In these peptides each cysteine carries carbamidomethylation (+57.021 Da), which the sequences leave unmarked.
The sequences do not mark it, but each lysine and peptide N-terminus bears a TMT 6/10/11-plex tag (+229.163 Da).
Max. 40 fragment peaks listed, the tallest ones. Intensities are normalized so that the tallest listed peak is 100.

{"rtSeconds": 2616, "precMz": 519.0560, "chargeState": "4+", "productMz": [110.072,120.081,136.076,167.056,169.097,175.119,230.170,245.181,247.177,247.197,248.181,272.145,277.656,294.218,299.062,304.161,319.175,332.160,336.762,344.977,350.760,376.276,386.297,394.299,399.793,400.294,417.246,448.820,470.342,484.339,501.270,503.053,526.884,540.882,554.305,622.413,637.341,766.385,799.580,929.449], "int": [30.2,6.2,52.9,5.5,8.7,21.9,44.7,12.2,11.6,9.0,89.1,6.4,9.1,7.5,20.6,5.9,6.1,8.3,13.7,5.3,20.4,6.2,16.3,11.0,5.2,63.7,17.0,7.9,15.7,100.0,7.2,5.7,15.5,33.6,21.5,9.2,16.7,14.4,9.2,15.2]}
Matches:
* KLVPAIYEM(ox)HLER, 0.99
PTMs: oxidation on M9; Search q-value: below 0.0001; Protein's organism: Synechococcus elongatus; Neutral mass: 2072.195 Da
Assigned peaks: 110.072 -> H immonium, 136.076 -> Y immonium, 169.097 -> int(PA), 175.119 -> y1, 230.170 -> tag ion, 277.656 -> y4 2+, 294.218 -> b1 2+, 304.161 -> y2, 350.760 -> b2 2+, 400.294 -> b3 2+, 417.246 -> y3, 448.820 -> b4 2+, 484.339 -> b5 2+, 503.053 -> precursor-CH4SO 4+, 540.882 -> b6 2+, 554.305 -> y4, 622.413 -> b7 2+, 637.341 -> y5-CH4SO, 766.385 -> y6-CH4SO, 799.580 -> b3, 929.449 -> y7-CH4SO

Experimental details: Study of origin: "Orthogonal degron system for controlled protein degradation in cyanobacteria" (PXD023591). The sample was prepared from Synechococcus elongatus PCC 7942 = FACHB-805. The study installs and optimizes an orthogonal degron system for inducible, controlled protein degradation in the cyanobacterium Synechococcus elongatus PCC 7942. Proteome-wide effects were assessed by TMT-labelled quantitative proteomics comparing uninduced cultures with cultures induced for 2 h and 4 h, three replicates each, all multiplexed in one run. Conditions of this sample: strain: PCC 7942; method: TMT labelling, nanoLC-MS/MS Q Exactive HF-X, HCD DDA; mixed conditions: uninduced, 2 h induced, 4 h induced degron system (3 replicates each). The sample was digested using trypsin.